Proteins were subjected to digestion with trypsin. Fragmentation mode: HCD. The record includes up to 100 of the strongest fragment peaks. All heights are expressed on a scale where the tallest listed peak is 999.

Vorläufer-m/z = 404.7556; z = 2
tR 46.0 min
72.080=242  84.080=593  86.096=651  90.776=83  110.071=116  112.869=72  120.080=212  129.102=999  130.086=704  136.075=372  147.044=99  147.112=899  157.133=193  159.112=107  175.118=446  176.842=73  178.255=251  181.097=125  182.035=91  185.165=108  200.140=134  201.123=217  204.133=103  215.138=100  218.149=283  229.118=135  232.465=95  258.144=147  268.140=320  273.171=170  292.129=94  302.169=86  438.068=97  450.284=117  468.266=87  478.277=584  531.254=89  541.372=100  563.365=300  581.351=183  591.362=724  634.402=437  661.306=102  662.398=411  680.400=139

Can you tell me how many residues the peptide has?
It has 7 residues.

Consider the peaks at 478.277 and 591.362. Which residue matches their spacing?
Between the peaks lies a gap of 113.085, matching leucine or isoleucine (L/I), for which the residue mass is 113.084.

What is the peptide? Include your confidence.
(pyro)-QRPLLAK
Match confidence: 90%

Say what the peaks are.
imm. K-NH3 = 84.080, imm. L/I = 86.096, y_1-H2O = 129.102, y_1-NH3 = 130.086, y_1 = 147.112, y_2-H2O = 200.140, y_2-NH3 = 201.123, y_2 = 218.149, b_2 = 268.140, a_4 = 450.284, b_4 = 478.277, y_5 = 541.372, a_5 = 563.365, b_5 = 591.362, a_6 = 634.402, b_6 = 662.398

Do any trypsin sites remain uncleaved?
None present.